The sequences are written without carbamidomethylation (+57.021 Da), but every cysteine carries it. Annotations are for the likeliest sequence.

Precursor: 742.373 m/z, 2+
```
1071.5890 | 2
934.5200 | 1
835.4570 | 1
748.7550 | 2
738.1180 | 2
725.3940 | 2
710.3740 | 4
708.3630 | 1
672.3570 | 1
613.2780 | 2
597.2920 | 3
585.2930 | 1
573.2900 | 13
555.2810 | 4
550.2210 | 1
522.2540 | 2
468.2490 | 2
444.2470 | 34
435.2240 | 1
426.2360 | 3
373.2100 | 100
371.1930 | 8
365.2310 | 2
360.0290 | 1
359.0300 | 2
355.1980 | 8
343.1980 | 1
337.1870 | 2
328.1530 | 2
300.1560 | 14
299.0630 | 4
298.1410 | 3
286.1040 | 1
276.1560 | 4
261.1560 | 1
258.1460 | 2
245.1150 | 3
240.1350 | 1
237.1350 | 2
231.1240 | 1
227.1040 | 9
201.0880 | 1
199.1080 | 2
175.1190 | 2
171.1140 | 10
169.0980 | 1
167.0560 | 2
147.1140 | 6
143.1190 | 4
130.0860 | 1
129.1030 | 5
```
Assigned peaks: 147.1140 is y1 | 129.1030 is y1-H2O | 710.3740 is precursor-CH4SO^2+ | 522.2540 is y5 | 1071.5890 is y10 | 130.0860 is y1-NH3 | 934.5200 is y9 | 835.4570 is y8 | 550.2210 is b5 | 261.1560 is y2 | 585.2930 is b6-CH4SO | 435.2240 is y4
Candidate: AM[+15.9949]GHHVTVISSSNK
Confidence: 0.90
Mods: oxidation on M2; Calculated mass: 1482.7249 Da; Explained intensity: 10%; Cleavages seen: 7 of 13; From protein: Cinnamyl alcohol dehydrogenase 5 (CAD5, O49482); Residues: 202-215; Order taken from the database: A1-H4, T7-I9

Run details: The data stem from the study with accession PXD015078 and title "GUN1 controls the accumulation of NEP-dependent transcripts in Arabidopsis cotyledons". The specimen is from Arabidopsis thaliana. Recorded for this sample: strain: Col-0; genotype: wild type; material: seedlings (cotyledons); treatment: none (no lincomycin); time: 6 days after sowing; extract: soluble protein fraction. Enzyme: trypsin. Spectra were acquired on Q Exactive.